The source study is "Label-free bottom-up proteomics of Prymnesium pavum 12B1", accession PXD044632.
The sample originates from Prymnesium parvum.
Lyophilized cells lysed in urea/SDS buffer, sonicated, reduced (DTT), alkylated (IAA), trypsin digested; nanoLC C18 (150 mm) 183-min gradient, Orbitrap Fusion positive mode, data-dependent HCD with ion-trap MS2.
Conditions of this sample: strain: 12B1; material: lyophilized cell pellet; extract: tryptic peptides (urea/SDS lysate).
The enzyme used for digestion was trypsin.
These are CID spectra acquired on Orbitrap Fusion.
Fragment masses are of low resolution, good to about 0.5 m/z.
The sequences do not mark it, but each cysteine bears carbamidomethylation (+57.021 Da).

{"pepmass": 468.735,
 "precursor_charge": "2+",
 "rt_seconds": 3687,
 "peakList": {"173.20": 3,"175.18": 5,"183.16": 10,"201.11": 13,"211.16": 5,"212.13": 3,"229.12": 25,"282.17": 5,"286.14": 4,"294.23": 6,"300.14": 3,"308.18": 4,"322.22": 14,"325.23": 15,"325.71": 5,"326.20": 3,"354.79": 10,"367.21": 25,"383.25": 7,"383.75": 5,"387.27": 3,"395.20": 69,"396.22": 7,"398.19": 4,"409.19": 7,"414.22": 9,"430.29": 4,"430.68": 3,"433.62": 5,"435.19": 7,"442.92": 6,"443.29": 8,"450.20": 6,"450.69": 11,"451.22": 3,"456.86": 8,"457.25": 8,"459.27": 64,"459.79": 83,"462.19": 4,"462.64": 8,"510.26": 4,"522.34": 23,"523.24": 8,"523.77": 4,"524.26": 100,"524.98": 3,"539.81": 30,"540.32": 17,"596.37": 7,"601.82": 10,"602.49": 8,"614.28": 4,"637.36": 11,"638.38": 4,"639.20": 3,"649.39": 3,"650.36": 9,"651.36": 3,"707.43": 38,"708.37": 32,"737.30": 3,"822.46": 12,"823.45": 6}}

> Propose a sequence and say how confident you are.
* EVAIDDFK, 0.99

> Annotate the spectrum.
| m/z | ion |
|---|---|
| 201.11 | a2 |
| 211.16 | b2-H2O |
| 229.12 | b2 |
| 282.17 | b3-H2O |
| 294.23 | y2 |
| 300.14 | b3 |
| 354.79 | y6 2+ |
| 395.20 | b4-H2O or y7-H2O 2+ |
| 409.19 | y3 |
| 459.79 | prec-H2O 2+ |
| 510.26 | b5-H2O |
| 524.26 | y4 |
| 637.36 | y5 |
| 638.38 | y5 M+1 |
| 708.37 | y6 |

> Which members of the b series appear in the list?
b2 and b3.